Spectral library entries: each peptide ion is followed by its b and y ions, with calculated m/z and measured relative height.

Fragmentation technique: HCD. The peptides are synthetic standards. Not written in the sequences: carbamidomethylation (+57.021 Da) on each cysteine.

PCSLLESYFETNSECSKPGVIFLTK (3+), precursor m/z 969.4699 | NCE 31
147.113,"24" [y1+]
248.160,"50" [y2+]
258.091,"90" [b2+]
345.123,"69" [b3+]
361.245,"28" [y3+]
458.207,"60" [b4+]
508.313,"40" [y4+]
571.291,"30" [b5+]
621.397,"21" [y5+]
625.352,"8" [y11++]
689.874,"5" [y12++]
700.333,"28" [b6+]
733.390,"6" [y13++]
777.487,"5" [y7+]
787.365,"13" [b7+]
790.411,"4" [y14++]
840.935,"13" [y15++]
874.540,"100" [y8+]
905.456,"16" [y16++]
950.429,"10" [b8+]
978.990,"19" [y17++]
1002.635,"11" [y9+]
1060.522,"17" [y18++]
1089.667,"16" [y10+]
1097.497,"7" [b9+]
1104.038,"24" [y19++]
1168.559,"26" [y20++]
1225.101,"16" [y21++]
1249.697,"16" [y11+]
1281.643,"8" [y22++]
1325.159,"11" [y23++]
1378.740,"11" [y12+]
1405.175,"6" [y24++]
1465.772,"11" [y13+]
1579.815,"12" [y14+]
1680.863,"7" [y15+]

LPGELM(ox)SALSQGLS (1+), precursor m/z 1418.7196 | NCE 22
397.208,"2" [b4+]
657.328,"14" [b6+]
744.360,"10" [b7+]
815.397,"37" [b8+]
909.435,"9" [y9+]
928.481,"66" [b9+]
1015.513,"22" [b10+]
1022.519,"5" [y10+]
1143.571,"59" [b11+]
1200.593,"21" [b12+]
1208.583,"21" [y12+]
1305.635,"10" [y13+]
1313.677,"100" [b13+]

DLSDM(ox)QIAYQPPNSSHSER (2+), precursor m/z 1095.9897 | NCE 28
528.253,"2" [y4+]
706.271,"7" [b6+]
819.355,"11" [b7+]
880.905,"6" [y15++]
890.392,"10" [b8+]
913.412,"4" [y8+]
981.934,"2" [y17++]
1010.465,"100" [y9+]
1038.476,"4" [y18++]
1053.456,"11" [b9+]
1138.524,"12" [y10+]
1181.514,"9" [b10+]
1301.587,"13" [y11+]
1372.624,"15" [y12+]

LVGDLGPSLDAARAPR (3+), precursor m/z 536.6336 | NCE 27
175.119,"1" [y1+]
213.160,"11" [b2+]
270.181,"1" [b3+]
272.172,"1" [y2+]
321.196,"2" [y6++]
343.209,"1" [y3+]
378.709,"1" [y7++]
385.208,"3" [b4+]
478.767,"1" [y9++]
498.292,"1" [b5+]
527.294,"9" [y10++]
555.314,"1" [b6+]
555.804,"26" [y11++]
612.346,"20" [y12++]
633.346,"1" [b13++]
641.384,"1" [y6+]
669.860,"6" [y13++]
698.371,"100" [y14++]
739.398,"1" [b8+]
747.905,"9" [y15++]
756.411,"1" [y7+]

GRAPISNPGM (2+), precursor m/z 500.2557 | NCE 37
150.058,"10" [y1+]
207.080,"4" [y2+]
214.130,"3" [b2+]
285.167,"7" [b3+]
304.133,"55" [y3+]
382.220,"4" [b4+]
495.304,"10" [b5+]
582.336,"11" [b6+]
696.379,"100" [b7+]
850.453,"9" [b9+]

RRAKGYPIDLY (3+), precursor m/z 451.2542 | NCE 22
182.081,"37" [y1+]
256.674,"1" [b4++]
285.185,"1" [b5++]
295.165,"8" [y2+]
313.210,"1" [b2+]
366.717,"1" [b6++]
410.192,"1" [y3+]
415.243,"1" [b7++]
471.785,"11" [b8++]
529.299,"100" [b9++]
585.841,"97" [b10++]
620.329,"1" [y5+]

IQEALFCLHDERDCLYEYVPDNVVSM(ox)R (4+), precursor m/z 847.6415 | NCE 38
175.119,"33" [y1+]
242.150,"98" [b2+]
371.193,"45" [b3+]
409.186,"41" [y3+]
442.230,"42" [b4+]
467.227,"52" [y8++]
508.255,"79" [y4+]
555.314,"10" [b5+]
607.323,"17" [y5+]
702.382,"4" [b6+]
721.366,"40" [y6+]
836.393,"32" [y7+]
862.413,"5" [b7+]
880.903,"6" [y14++]
894.396,"16" [b14++]
933.446,"100" [y8+]
938.416,"7" [y15++]
950.938,"12" [b15++]
1032.469,"29" [b16++]
1049.472,"8" [y25+++]
1096.991,"23" [b17++]
1178.522,"6" [b18++]
1227.583,"4" [b10+]

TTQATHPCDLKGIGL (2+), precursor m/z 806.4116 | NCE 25
189.123,"15" [y2+]
203.103,"17" [b2+]
331.161,"5" [b3+]
402.198,"7" [b4+]
487.324,"14" [y5+]
503.246,"14" [b5+]
555.292,"7" [y10++]
563.253,"7" [b10++]
600.408,"16" [y6+]
605.816,"8" [y11++]
627.301,"12" [b11++]
640.305,"68" [b6+]
655.812,"74" [b12++]
705.364,"20" [y13++]
712.354,"100" [b13++]
740.864,"21" [b14++]
755.888,"10" [y14++]
972.518,"90" [y9+]
1012.415,"39" [b9+]
1109.577,"22" [y10+]
1125.499,"44" [b10+]
1210.625,"11" [y11+]
1253.594,"27" [b11+]
1281.662,"10" [y12+]